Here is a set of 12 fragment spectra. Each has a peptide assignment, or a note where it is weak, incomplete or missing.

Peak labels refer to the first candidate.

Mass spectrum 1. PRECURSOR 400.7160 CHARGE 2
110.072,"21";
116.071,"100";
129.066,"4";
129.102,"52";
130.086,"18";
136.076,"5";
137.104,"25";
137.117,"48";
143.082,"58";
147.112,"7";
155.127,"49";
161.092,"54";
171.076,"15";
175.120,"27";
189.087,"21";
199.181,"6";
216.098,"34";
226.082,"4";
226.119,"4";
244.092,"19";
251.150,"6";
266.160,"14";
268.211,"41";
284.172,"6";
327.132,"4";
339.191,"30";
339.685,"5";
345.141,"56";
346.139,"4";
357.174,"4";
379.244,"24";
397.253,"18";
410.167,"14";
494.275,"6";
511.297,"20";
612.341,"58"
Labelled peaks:
m/z 612.341: y5
m/z 345.141: int. TNE
m/z 161.092: a2
m/z 155.127: y1
m/z 137.117: y1-H2O
m/z 268.211: y2
m/z 379.244: y3-H2O
m/z 189.087: b2
m/z 511.297: y4
m/z 397.253: y3
m/z 171.076: b2-H2O
m/z 494.275: y4-NH3
m/z 357.174: int. NEL
m/z 327.132: int. TNE-H2O
Peptide candidates:
1. STTNELK[Label:13C(6)15N(2)] 0.99

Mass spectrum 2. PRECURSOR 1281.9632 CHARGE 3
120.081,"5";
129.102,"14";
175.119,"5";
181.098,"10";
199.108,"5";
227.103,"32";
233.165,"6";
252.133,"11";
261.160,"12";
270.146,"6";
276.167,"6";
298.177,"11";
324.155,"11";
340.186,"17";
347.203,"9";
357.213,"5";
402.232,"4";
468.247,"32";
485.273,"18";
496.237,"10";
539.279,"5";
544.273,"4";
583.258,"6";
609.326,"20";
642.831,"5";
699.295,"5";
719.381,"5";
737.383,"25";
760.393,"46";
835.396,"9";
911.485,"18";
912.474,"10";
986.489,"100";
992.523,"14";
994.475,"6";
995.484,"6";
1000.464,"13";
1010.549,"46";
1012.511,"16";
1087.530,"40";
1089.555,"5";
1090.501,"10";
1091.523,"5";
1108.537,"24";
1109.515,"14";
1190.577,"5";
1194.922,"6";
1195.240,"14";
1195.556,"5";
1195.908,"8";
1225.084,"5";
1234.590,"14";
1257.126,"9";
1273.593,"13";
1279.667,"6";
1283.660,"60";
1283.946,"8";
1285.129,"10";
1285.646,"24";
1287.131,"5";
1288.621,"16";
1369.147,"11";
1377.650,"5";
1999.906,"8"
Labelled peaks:
m/z 986.489: y9
m/z 1283.660: y12
m/z 760.393: y7
m/z 1010.549: b10-H3PO4
m/z 1087.530: y10
m/z 468.247: int. PELQ
m/z 227.103: int. PE
m/z 1108.537: b10
m/z 609.326: int. PTAPEL
m/z 911.485: b9-H3PO4
m/z 485.273: b5-H3PO4
m/z 340.186: int. PEL
m/z 1288.621: b12-H2O
m/z 1000.464: y19++
m/z 324.155: int. PEP
m/z 252.133: int. PTA-H2O
m/z 298.177: int. VPT
m/z 1090.501: b10-H2O
m/z 181.098: int. PT-H2O
m/z 496.237: b9-H2O++
m/z 347.203: y3
m/z 276.167: y2
m/z 270.146: int. PTA
m/z 1279.667: b13-H3PO4
m/z 583.258: b5
m/z 199.108: int. PT
m/z 1091.523: b10-NH3
m/z 175.119: y1
m/z 1225.084: y23-H2O++
m/z 1377.650: b13
m/z 402.232: b4
m/z 544.273: y10++
Peptide candidates:
1. SSVKT[Phospho]PETVVPTAPELQPSTSTDQPVTPEPTSQATR 0.65
2. SS[Phospho]VKTPETVVPTAPELQPSTSTDQPVTPEPTSQATR 0.10
3. S[Phospho]SVKTPETVVPTAPELQPSTSTDQPVTPEPTSQATR 0.10
4. SSVKTPET[Phospho]VVPTAPELQPSTSTDQPVTPEPTSQATR 0.05
Too few site-determining ions to place the modification firmly.

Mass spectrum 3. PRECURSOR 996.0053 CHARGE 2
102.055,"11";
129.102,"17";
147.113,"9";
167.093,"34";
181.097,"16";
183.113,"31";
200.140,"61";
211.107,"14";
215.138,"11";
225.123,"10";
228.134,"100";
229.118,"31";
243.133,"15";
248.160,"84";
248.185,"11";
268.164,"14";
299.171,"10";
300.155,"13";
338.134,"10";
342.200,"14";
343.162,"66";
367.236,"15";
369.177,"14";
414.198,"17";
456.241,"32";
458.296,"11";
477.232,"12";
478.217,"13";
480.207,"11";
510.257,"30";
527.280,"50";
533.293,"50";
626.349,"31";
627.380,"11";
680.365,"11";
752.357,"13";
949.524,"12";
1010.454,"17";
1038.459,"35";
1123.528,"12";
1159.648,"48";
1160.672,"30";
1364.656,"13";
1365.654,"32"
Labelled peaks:
m/z 228.134: b2
m/z 248.160: y2
m/z 343.162: b3
m/z 200.140: a2
m/z 527.280: b5
m/z 456.241: b4
m/z 1365.654: y12
m/z 626.349: b6
m/z 229.118: int. LD
m/z 510.257: b5-NH3
m/z 1010.454: y9
m/z 129.102: y1-H2O
m/z 243.133: int. LE
m/z 211.107: b2-NH3
m/z 342.200: int. LDL
m/z 300.155: int. DLA
m/z 478.217: y4
m/z 1123.528: y10
m/z 102.055: immonium E
m/z 215.138: int. LE-CO
m/z 225.123: int. LE-H2O
m/z 147.113: y1
Peptide candidates:
1. NLDLAVLELMQSSVDN[Deamidated]TK 0.95

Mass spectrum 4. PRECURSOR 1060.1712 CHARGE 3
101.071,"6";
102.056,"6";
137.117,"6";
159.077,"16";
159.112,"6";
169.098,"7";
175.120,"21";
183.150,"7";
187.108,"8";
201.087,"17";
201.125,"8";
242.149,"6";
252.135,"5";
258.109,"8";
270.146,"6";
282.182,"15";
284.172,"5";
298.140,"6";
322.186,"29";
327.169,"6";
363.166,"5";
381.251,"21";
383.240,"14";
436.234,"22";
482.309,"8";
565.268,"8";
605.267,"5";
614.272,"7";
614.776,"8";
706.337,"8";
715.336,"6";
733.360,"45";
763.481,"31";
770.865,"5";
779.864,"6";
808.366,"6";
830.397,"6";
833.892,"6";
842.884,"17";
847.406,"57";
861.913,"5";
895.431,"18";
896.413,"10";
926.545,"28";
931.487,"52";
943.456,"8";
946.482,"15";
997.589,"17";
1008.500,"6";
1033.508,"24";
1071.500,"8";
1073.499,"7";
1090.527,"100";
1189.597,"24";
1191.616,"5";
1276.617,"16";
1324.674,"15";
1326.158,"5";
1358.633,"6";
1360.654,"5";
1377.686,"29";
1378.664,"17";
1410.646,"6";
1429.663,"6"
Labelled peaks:
m/z 1090.527: y10
m/z 847.406: y7
m/z 733.360: y6
m/z 322.186: y2
m/z 1377.686: y13
m/z 1189.597: y11
m/z 1033.508: y9
m/z 436.234: y3
m/z 175.120: y1
m/z 842.884: b17-H2O++
m/z 201.087: int. AE
m/z 1276.617: y12
m/z 946.482: y8
m/z 614.776: b12-NH3++
m/z 258.109: int. EQ
m/z 706.337: b14-H2O++
m/z 565.268: y4
m/z 1071.500: b10
m/z 187.108: int. SV
m/z 201.125: int. SL
m/z 614.272: b12-H2O++
m/z 1073.499: b22++
m/z 169.098: int. PA
m/z 1429.663: b14
m/z 298.140: int. PAE
m/z 808.366: b16++
m/z 102.056: immonium E
m/z 101.071: immonium Q
m/z 1358.633: b13
m/z 715.336: b14++
m/z 779.864: b15++
m/z 159.112: int. SV-CO
m/z 1360.654: y13-NH3
m/z 770.865: b15-H2O++
Peptide candidates:
1. TEQGGAH[Carbamidomethyl]FSVSSLAEGSVTSVGSVNPAENFR 0.30
2. TE[Carbamidomethyl]QGGAHFSVSSLAEGSVTSVGSVNPAENFR 0.25
3. [Carbamidomethyl]-TEQGGAHFSVSSLAEGSVTSVGSVNPAENFR 0.10
Too few site-determining ions to place the modification firmly.

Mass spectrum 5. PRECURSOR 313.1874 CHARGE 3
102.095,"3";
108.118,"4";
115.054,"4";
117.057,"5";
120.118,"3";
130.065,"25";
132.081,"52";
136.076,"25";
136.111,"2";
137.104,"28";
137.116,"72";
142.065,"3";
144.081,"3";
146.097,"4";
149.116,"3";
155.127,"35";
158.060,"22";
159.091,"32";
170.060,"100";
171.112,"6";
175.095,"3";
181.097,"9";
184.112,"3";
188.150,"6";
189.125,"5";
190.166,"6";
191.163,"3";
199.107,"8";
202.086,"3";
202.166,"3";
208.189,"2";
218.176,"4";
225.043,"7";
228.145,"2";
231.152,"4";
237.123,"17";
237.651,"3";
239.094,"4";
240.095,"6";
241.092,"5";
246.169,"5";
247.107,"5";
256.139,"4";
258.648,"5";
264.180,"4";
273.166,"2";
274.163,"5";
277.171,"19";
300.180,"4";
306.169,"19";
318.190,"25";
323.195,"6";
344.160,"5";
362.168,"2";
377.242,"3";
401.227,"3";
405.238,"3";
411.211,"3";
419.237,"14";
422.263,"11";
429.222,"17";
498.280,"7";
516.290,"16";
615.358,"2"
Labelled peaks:
m/z 137.116: y1-H2O
m/z 155.127: y1
m/z 159.091: immonium W
m/z 136.076: immonium Y
m/z 318.190: y2
m/z 306.169: b2-NH3
m/z 516.290: y4
m/z 419.237: y3
m/z 422.263: b3
m/z 498.280: y4-H2O
m/z 323.195: b2
m/z 258.648: y4++
m/z 344.160: int. PTY-H2O
m/z 300.180: y2-H2O
m/z 405.238: b3-NH3
m/z 401.227: y3-H2O
m/z 615.358: y5
m/z 362.168: int. PTY
Peptide candidates:
1. WK[Label:13C(6)15N(2)]VPTYK[Label:13C(6)15N(2)] 0.99

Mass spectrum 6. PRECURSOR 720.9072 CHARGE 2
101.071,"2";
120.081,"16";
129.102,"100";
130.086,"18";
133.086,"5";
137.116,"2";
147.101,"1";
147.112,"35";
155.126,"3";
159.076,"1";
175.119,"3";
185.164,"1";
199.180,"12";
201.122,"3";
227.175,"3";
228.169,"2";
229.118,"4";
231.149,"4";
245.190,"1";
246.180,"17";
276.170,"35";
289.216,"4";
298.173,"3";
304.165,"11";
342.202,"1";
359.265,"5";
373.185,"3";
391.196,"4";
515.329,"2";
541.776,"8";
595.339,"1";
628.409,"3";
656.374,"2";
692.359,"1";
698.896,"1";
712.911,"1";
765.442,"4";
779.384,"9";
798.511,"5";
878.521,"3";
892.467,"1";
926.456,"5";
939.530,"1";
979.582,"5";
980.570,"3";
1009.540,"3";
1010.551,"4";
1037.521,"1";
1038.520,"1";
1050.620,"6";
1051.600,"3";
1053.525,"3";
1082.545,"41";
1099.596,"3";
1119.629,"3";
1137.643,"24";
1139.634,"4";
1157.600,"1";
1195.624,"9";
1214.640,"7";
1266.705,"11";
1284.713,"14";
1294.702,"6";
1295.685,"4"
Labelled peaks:
m/z 199.180: a2
m/z 1266.705: b11
m/z 1214.640: y10
m/z 798.511: y7
m/z 227.175: b2
m/z 628.409: y5
m/z 175.119: y1
m/z 1099.596: y9
m/z 515.329: y4
m/z 342.202: b3
Peptide candidates:
1. IIDED[Carbamidomethyl]GLLNLIR 0.20
2. IIDE[Carbamidomethyl]DGLLNLIR 0.15
Too few site-determining ions to place the modification firmly.

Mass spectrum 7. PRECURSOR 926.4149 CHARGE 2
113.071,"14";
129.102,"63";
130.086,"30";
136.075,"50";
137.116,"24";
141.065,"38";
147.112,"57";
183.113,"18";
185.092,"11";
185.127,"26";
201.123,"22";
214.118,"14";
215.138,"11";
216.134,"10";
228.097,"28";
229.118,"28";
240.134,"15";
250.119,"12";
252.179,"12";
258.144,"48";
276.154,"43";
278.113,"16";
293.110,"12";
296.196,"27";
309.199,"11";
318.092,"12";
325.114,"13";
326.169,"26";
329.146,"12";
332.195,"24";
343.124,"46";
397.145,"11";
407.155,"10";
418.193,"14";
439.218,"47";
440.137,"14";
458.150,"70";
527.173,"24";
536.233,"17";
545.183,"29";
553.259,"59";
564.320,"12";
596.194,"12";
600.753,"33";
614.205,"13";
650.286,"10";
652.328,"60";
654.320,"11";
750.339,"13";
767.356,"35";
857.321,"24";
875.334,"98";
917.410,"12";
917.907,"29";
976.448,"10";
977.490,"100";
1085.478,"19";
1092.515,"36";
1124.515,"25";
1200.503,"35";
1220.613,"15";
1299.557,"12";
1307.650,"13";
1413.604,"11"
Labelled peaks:
m/z 977.490: y8
m/z 875.334: b9
m/z 458.150: b5
m/z 129.102: y1-H2O
m/z 652.328: y5
m/z 553.259: y4
m/z 147.112: y1
m/z 136.075: immonium Y
m/z 258.144: y2-H2O
m/z 439.218: y3
m/z 343.124: b4
m/z 276.154: y2
m/z 141.065: b2
m/z 1092.515: y9
m/z 1200.503: b12
m/z 767.356: y6
m/z 600.753: b12++
m/z 130.086: y1-NH3
m/z 545.183: b6
m/z 917.907: prec-NH3++
m/z 228.097: b3
m/z 229.118: int. ID
m/z 326.169: int. DPI
m/z 527.173: b6-H2O
m/z 857.321: b9-H2O
m/z 201.123: int. ID-CO
m/z 1085.478: b11
m/z 536.233: y4-NH3
m/z 278.113: int. NY
m/z 1220.613: y10
m/z 418.193: int. DSSK
m/z 113.071: a2
m/z 214.118: int. VN
m/z 440.137: b5-H2O
m/z 614.205: b7-H2O
m/z 325.114: b4-H2O
m/z 1307.650: y11
m/z 917.410: prec-H2O++
m/z 1299.557: b13
m/z 329.146: int. DVN
m/z 250.119: int. NY-CO
m/z 293.110: int. YE
m/z 318.092: int. SDD
m/z 1413.604: b14
m/z 654.320: y11++
m/z 650.286: b13++
m/z 216.134: int. SK
m/z 407.155: int. NYE
Peptide candidates:
1. [Delta:H(2)C(2)]-GGSDDSSKDPIDVNYEK 0.85

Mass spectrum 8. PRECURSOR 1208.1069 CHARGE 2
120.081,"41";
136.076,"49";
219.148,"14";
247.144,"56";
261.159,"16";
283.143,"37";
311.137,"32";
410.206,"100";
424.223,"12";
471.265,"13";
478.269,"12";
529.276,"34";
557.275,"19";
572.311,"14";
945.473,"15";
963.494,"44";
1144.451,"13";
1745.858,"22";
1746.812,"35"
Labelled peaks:
m/z 410.206: b3
m/z 247.144: b2
m/z 136.076: immonium Y
m/z 963.494: y8
m/z 120.081: immonium F
m/z 283.143: int. YF-CO
m/z 529.276: a4
m/z 311.137: int. YF
m/z 1745.858: y16
m/z 557.275: b4
m/z 261.159: int. FL
m/z 572.311: y5
m/z 219.148: a2
m/z 471.265: y4
m/z 424.223: int. YFL
Peptide candidates:
1. FVYFLPSPVNSSNPFFTSQTK[Label:13C(6)15N(2)] 0.90

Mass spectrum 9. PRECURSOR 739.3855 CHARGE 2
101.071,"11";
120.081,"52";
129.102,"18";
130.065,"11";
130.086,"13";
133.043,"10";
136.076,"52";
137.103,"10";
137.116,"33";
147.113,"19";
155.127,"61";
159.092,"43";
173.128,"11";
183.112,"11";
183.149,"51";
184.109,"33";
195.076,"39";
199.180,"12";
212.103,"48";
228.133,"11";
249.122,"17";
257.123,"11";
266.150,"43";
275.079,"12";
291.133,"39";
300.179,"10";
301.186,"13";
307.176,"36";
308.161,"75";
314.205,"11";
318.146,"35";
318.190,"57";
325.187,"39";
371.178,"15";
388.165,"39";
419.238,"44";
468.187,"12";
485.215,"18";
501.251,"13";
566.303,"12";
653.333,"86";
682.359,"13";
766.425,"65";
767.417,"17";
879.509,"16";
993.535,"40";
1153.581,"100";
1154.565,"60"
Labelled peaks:
m/z 1153.581: y9
m/z 653.333: y5
m/z 308.161: b3-NH3
m/z 766.425: y6
m/z 155.127: y1
m/z 318.190: y2
m/z 136.076: immonium Y
m/z 120.081: immonium F
m/z 212.103: b2
m/z 419.238: y3
m/z 993.535: y8
m/z 195.076: b2-NH3
m/z 388.165: int. LC[Carbamidomethyl]N
m/z 325.187: b3
m/z 307.176: b3-H2O
m/z 184.109: a2
m/z 137.116: y1-H2O
m/z 485.215: b4
m/z 249.122: int. FT
m/z 879.509: y7
m/z 682.359: y11++
m/z 501.251: int. LC[Carbamidomethyl]NL
m/z 566.303: y4
m/z 468.187: b4-NH3
m/z 275.079: int. C[Carbamidomethyl]N
m/z 314.205: int. LLS
m/z 228.133: int. NL
m/z 300.179: y2-H2O
m/z 133.043: immonium C(cam)
Peptide candidates:
1. NPLC[Carbamidomethyl]NLLSFTYK[Label:13C(6)15N(2)] 0.99

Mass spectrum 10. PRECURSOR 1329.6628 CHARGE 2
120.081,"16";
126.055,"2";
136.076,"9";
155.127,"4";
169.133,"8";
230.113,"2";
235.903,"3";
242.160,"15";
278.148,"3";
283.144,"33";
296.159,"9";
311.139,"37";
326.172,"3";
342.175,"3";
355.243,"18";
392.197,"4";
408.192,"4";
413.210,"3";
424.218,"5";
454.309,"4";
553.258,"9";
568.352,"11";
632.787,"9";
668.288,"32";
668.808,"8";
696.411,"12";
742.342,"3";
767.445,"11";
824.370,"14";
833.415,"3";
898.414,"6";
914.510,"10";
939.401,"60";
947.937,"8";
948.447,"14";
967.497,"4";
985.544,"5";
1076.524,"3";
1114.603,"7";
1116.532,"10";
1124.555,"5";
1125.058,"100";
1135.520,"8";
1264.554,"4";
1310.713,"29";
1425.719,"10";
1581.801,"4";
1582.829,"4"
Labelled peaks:
m/z 1125.058: y21++
m/z 311.139: b2
m/z 283.144: a2
m/z 668.288: int. PPTQED
m/z 1310.713: y12
m/z 355.243: y3
m/z 120.081: immonium F
m/z 242.160: y2
m/z 696.411: y6
m/z 767.445: y7
m/z 568.352: y5
m/z 1116.532: y21-NH3++
m/z 914.510: y8
m/z 1425.719: y13
m/z 553.258: int. PPTQE
m/z 136.076: immonium Y
m/z 296.159: int. PPT
m/z 1114.603: y10
m/z 424.218: int. PPTQ
m/z 985.544: y9
m/z 454.309: y4
m/z 155.127: y1
m/z 392.197: b3-H2O
m/z 1076.524: y20++
m/z 342.175: int. QNV
m/z 833.415: b7
m/z 413.210: int. AQNV
m/z 278.148: int. PPT-H2O
m/z 326.172: int. PVE
m/z 230.113: int. TQ
Peptide candidates:
1. FYVPPTQEDGVDPVEAFAQNVLSK[Label:13C(6)15N(2)] 0.99

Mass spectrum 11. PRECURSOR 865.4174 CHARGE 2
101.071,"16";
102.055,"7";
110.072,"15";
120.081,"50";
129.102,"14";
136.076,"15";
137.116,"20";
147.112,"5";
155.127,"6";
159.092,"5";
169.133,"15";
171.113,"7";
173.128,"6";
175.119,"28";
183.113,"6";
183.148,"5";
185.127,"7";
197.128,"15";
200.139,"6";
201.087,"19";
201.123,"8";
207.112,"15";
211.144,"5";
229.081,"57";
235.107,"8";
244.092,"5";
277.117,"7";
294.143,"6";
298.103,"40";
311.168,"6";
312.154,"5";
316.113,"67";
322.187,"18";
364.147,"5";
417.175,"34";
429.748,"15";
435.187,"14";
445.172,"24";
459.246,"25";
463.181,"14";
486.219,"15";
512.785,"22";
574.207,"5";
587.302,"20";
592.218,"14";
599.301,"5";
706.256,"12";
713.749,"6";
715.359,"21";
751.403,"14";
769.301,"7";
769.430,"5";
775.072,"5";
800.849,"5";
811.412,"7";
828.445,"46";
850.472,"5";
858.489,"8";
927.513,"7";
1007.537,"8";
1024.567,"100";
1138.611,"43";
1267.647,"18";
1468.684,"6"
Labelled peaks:
m/z 1024.567: y8
m/z 316.113: b3
m/z 229.081: b2
m/z 120.081: immonium F
m/z 828.445: y6
m/z 1138.611: y9
m/z 298.103: b3-H2O
m/z 175.119: y1
m/z 459.246: y3
m/z 445.172: b4-H2O
m/z 512.785: y8++
m/z 715.359: y5
m/z 587.302: y4
m/z 201.087: a2
m/z 322.187: y2
m/z 1267.647: y10
m/z 101.071: immonium Q
m/z 207.112: int. SF-CO
m/z 169.133: int. PV-CO
m/z 197.128: int. PV
m/z 110.072: immonium H
m/z 463.181: b4
m/z 592.218: b5
m/z 435.187: a4
m/z 706.256: b6
m/z 1007.537: y8-NH3
m/z 235.107: int. SF
m/z 102.055: immonium E
m/z 277.117: int. FE
m/z 811.412: y6-NH3
m/z 927.513: y7
m/z 311.168: int. NPV
m/z 574.207: b5-H2O
m/z 364.147: int. SFE
m/z 244.092: int. EN
Peptide candidates:
1. [Delta:H(2)C(2)]-SDSFENPVLQQHFR 0.90

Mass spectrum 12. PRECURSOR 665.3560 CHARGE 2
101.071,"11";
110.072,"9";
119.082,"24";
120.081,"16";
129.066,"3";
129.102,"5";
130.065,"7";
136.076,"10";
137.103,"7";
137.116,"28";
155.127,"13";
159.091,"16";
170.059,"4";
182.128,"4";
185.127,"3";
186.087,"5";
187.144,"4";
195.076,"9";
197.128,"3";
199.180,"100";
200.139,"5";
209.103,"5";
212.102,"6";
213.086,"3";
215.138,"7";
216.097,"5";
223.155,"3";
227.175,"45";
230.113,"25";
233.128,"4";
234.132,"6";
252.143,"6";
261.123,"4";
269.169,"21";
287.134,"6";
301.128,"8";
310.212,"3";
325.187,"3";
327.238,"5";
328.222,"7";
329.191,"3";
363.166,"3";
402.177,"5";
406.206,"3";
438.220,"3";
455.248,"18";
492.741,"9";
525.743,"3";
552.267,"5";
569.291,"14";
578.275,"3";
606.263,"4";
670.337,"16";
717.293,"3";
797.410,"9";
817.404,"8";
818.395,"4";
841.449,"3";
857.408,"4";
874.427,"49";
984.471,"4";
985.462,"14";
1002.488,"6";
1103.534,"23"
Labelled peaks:
m/z 199.180: a2
m/z 874.427: y7
m/z 227.175: b2
m/z 137.116: y1-H2O
m/z 230.113: int. TQ
m/z 1103.534: y9
m/z 269.169: y2
m/z 455.248: y3
m/z 159.091: immonium W
m/z 120.081: immonium F
m/z 670.337: y5
m/z 569.291: y4
m/z 985.462: y8-NH3
m/z 155.127: y1
m/z 101.071: immonium Q
m/z 492.741: y8-H2O++
m/z 817.404: y6
m/z 301.128: int. NW
m/z 328.222: b3
m/z 215.138: int. LT
m/z 287.134: int. TQG
m/z 212.102: int. TQ-H2O
m/z 1002.488: y8
m/z 252.143: y2-NH3
m/z 216.097: int. TN
m/z 552.267: y9++
m/z 186.087: int. QG
m/z 402.177: int. TNW
m/z 984.471: y8-H2O
m/z 857.408: y7-NH3
m/z 187.144: int. LT-CO
m/z 310.212: b3-H2O
m/z 197.128: int. LT-H2O
m/z 438.220: y3-NH3
m/z 363.166: int. FTN
Peptide candidates:
1. LLTQGFTNWNK[Label:13C(6)15N(2)] 0.99

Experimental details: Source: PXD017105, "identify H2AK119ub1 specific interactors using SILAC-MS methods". The biological source of the sample is Homo sapiens. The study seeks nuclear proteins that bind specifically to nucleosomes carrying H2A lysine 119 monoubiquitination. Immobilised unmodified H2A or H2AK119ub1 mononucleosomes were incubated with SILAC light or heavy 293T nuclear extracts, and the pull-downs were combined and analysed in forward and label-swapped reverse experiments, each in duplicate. Sample conditions: strain: HEK293T; material: nuclear extract pull-down; extract: mononucleosome pull-down, in-gel digest; bait: H2AK119ub1 mononucleosome and unmodified H2A mononucleosome mixed. Protein cleavage by trypsin. Acquisition: HCD on Q Exactive.